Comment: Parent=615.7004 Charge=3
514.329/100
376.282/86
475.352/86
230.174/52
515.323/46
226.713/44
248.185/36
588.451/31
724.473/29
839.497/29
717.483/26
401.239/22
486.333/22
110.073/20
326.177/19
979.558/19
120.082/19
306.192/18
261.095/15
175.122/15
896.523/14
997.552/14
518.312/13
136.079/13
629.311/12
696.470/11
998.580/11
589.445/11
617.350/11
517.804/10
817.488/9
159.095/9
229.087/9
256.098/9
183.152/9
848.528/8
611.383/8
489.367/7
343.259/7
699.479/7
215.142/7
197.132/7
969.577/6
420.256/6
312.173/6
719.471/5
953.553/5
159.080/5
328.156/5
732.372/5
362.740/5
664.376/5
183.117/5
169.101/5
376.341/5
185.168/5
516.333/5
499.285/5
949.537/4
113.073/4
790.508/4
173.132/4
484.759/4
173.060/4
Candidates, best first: {"[+229.1629]-GNLPIDGTMEIVK[+229.1629]": "high, 99%"}
Molecular formula: C76[13C]8H143N17[15N]2O24S
Mass error: +16.8 ppm
Bonds covered: 10 of 12
Measured neutral mass: 1844.079 Da
Order taken from the database: G1-N2, E10-I11
Ion assignments: 376.282 -> y1 | 475.352 -> y2 | 717.483 -> y4 | 848.528 -> y5 | 401.239 -> b2 | 514.329 -> b3 | 611.383 -> b4 | 724.473 -> b5 | 839.497 -> b6 | 896.523 -> b7 | 997.552 -> b8 | 699.479 -> y4-H2O | 979.558 -> b8-H2O | 486.333 -> a3 | 696.470 -> a5 | 969.577 -> a8 | 159.080 -> internal-GT | 173.060 -> internal-DG | 261.095 -> internal-ME | 326.177 -> internal-PID | 230.174 -> tag ion

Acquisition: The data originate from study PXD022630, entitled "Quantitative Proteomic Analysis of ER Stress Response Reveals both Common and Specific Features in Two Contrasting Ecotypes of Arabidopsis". The sample material stems from Arabidopsis thaliana. The sample: material: whole seedlings. Digestion protease: trypsin. Instrument and fragmentation method: Q Exactive, HCD.